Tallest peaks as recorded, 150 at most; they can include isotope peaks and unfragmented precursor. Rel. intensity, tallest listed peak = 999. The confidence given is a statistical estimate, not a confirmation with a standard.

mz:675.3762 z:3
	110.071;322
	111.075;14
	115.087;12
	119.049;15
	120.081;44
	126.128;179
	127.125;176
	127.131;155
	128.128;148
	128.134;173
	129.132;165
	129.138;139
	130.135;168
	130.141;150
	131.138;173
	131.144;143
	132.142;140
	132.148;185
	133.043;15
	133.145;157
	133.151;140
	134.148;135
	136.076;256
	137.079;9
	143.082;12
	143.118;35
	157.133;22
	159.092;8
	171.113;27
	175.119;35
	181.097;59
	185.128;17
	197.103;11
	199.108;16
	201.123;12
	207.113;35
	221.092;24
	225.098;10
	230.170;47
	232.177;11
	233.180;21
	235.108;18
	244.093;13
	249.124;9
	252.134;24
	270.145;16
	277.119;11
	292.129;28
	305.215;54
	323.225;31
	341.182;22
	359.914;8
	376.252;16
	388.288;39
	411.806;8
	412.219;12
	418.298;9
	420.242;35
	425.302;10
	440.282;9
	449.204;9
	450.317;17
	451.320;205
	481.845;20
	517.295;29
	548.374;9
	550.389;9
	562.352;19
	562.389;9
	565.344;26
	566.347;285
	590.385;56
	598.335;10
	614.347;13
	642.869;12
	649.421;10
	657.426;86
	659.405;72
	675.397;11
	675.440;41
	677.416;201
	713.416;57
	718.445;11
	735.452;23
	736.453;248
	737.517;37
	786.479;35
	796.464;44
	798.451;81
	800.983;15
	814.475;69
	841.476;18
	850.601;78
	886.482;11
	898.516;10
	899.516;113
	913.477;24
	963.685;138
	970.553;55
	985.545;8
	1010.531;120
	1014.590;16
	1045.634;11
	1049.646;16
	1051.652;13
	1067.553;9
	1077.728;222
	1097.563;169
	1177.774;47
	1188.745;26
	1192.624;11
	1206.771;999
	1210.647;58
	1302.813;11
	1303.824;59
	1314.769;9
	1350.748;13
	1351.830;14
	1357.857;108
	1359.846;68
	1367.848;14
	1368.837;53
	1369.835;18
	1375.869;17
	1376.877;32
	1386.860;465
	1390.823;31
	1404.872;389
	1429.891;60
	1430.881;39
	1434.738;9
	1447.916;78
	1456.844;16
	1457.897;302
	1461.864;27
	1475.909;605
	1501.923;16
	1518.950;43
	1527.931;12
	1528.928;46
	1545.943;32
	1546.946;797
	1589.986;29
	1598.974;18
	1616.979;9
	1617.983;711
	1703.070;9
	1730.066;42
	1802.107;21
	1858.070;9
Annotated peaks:
y1 +R	175.119
y4 +YLF	598.335
y6 +SL	798.451
y7 +D	913.477
y8 +P	1010.531
y9 +S	1097.563
y10 +I	1210.647
y12 +SH	1434.738
b1 +(+304.21)-A	376.252
b3 +TI	590.385
b4 +S	677.416
b5 +H	814.475
b7 +IS	1014.590
b4-H2O	659.405
b5-H2O	796.464
a3	562.389
a4	649.421
a5	786.479
Imm-H	110.071
Imm-F	120.081
Imm-Y	136.076
whole tag	305.215
reporter	126.128
reporter	127.125
reporter	127.131
reporter	128.128
reporter	128.134
reporter	129.132
reporter	129.138
reporter	130.135
reporter	130.141
reporter	131.138
reporter	131.144
reporter	132.142
reporter	132.148
reporter	133.145
reporter	133.151
reporter	134.148
Imm-H M+1	111.075
Imm-Y M+1	137.079
Peptide matches:
1. (+304.21)-ATISHISPDSLYLFR (high)
Modified residues: a TMTpro tag on the N-terminus
Formula: C87[13C]7H147N21[15N]2O26
Observed mass: 2023.107 Da

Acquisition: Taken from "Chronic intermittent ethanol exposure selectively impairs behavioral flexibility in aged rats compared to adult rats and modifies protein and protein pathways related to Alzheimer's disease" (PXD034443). Taxonomy: Rattus norvegicus. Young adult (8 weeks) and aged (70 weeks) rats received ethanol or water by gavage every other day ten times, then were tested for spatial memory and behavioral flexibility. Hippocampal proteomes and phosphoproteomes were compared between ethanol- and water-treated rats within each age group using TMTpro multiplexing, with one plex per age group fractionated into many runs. Sample details: material: hippocampus; time: young adult (8 weeks old at start); tmt mix: ethanol gavage and water gavage rats; fraction: 12. The proteins were cleaved with trypsin. MS/MS acquired on Q Exactive HF.